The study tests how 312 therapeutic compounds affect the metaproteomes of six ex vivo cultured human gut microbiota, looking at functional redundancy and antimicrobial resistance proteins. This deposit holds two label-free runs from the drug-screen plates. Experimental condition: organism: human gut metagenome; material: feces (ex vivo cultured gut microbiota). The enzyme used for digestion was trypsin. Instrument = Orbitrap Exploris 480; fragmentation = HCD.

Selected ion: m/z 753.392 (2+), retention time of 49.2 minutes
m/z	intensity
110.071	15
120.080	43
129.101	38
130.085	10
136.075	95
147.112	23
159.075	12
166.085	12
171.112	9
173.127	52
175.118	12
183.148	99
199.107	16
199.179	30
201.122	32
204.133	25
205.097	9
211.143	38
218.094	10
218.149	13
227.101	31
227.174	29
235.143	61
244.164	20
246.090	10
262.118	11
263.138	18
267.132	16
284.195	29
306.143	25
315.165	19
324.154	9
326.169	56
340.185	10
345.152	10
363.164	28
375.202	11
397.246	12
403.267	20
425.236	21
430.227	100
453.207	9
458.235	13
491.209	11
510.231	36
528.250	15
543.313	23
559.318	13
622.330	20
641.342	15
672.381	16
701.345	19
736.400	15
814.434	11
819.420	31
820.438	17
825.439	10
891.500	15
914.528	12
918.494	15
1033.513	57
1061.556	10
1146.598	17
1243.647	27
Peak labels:
mz,ion
430.227,y4
136.075,imm. Y
235.143,a2
1033.513,y9
326.169,int PID
120.080,imm. F
129.101,y1-H2O
819.420,y7
1243.647,y11
204.133,y2
147.112,y1
543.313,y5
425.236,int PIDV
622.330,y11^2
701.345,int PIDVFE
315.165,y3-H2O
263.138,b2
1146.598,y10
918.494,y8
491.209,int DVFE
130.085,y1-NH3
340.185,int ELP
Putative peptide: VYPIDVFELPEGK
Reliability: highly likely, 90%
PTMs: none
Calculated monoisotopic mass: 1504.7813 Da
Explained intensity: 47%
Backbone bonds with an ion: 9 of 12
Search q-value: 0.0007